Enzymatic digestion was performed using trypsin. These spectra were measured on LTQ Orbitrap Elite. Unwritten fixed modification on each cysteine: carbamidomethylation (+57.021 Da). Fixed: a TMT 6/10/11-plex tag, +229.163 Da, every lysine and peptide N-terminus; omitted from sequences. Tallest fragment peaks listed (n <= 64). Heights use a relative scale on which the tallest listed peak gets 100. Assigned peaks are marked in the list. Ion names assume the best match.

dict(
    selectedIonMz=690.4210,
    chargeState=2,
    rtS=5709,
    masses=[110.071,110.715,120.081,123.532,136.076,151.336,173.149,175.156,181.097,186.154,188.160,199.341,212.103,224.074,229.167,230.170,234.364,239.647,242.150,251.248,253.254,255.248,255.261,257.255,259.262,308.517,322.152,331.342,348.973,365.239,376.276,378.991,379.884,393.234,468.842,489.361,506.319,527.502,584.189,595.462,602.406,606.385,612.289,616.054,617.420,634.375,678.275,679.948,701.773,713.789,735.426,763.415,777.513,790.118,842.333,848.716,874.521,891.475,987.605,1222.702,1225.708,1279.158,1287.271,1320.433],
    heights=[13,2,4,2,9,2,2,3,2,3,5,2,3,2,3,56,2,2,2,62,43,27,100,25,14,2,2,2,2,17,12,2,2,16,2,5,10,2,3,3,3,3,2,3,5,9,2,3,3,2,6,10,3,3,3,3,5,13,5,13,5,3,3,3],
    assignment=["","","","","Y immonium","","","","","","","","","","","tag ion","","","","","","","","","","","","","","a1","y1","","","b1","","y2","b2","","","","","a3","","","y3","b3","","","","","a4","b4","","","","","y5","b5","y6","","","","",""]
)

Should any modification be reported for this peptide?
Modifications to report: none.

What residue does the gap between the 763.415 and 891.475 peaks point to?
For a gap of 128.060, the match is glutamine (Q), with residue mass 128.059.

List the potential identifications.
YLQEQIK (confident)

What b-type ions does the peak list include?
b1, b2, b3, b4 and b5.

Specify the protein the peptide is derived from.
Lupus La protein (MGAL_10B084019, A0A8B6G660), residues 75 to 81.

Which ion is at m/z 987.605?
The ion y6 gives the peak at m/z 987.605; it corresponds to the last 6 residues (LQEQIK), charge 1+.

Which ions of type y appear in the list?
y1, y2, y3, y5 and y6.